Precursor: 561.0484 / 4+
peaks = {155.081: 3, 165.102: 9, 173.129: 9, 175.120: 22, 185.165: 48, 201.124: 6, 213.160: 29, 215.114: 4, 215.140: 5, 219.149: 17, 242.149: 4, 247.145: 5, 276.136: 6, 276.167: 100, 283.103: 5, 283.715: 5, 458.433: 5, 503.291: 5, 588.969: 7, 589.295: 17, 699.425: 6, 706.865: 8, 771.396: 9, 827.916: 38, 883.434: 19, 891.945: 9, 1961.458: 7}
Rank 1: LVVFQGNAGNKGERPPVSDTR (90%)
Chemical formula: C96H157N31O31
Monoisotopic mass: 2240.1662 Da
Error: -0.8 ppm
Cleavages seen: 7 of 20
Protein match: Villin-like protein (Vill, Q91YD6)
Location: 489-509
Species: Mus musculus
Ion assignments:
  276.167 y2
  185.165 a2
  827.916 y16^2+
  213.160 b2
  175.120 y1
  883.434 y17-NH3^2+
  219.149 internal VF-CO
  771.396 y7
  891.945 y17^2+
  706.865 y13^2+
  276.136 internal FQ
  247.145 internal VF

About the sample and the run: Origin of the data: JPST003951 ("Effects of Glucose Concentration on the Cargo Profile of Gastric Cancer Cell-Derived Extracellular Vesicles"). The sample was obtained from Mus musculus. Experimental condition: strain: GAN-KP gastric cancer cells; material: extracellular vesicles from conditioned medium. The enzyme used for digestion was trypsin. The data come from Q Exactive.